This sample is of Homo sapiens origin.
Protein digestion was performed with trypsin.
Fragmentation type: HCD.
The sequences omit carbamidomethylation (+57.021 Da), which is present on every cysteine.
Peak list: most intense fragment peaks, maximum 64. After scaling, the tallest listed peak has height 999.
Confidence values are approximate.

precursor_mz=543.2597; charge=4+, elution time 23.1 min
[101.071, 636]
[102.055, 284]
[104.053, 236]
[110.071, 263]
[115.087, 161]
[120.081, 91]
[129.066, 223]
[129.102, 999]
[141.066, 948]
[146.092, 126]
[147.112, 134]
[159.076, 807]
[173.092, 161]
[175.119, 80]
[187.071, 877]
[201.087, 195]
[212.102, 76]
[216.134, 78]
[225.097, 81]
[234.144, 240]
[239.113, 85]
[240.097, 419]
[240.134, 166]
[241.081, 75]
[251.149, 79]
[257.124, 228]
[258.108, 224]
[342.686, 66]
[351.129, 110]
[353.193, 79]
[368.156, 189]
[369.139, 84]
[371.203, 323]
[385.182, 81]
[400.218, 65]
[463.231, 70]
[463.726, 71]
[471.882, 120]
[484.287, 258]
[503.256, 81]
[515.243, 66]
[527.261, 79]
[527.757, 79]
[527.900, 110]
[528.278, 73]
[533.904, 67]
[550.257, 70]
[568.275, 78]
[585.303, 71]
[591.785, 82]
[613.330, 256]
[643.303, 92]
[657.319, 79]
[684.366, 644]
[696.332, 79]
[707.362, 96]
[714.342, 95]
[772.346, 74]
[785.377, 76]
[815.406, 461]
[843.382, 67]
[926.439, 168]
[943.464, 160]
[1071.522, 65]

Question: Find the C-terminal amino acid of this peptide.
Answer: Lysine [K].

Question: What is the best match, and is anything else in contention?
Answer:
* ADAEKAQEQQQQMAELHSK (0.99)

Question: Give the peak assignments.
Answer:
101.071	immonium Q
102.055	immonium E
104.053	immonium M
110.071	immonium H
129.102	y1-H2O+
147.112	y1+
159.076	a2+
173.092	int AE-CO
187.071	b2+
201.087	int AE
216.134	y2-H2O+
225.097	int HS
234.144	y2+
240.097	b3-H2O+
251.149	int LH
257.124	int QQ
258.108	b3+
342.686	y6++
353.193	y3-H2O+
369.139	b4-H2O+
371.203	y3+
385.182	int QQQ
400.218	int AEKA
463.231	y8-H2O++
463.726	y8-NH3++
484.287	y4+
515.243	b5+
527.261	y9-H2O++
527.757	y9-NH3++
550.257	b10++
568.275	b6-H2O+
591.785	y10-NH3++
613.330	y5+
684.366	y6+
696.332	b7-H2O+
714.342	b7+
815.406	y7+
843.382	b8+
926.439	y8-NH3+
943.464	y8+
1071.522	y9+

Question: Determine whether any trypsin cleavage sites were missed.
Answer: 1 missed, following K5.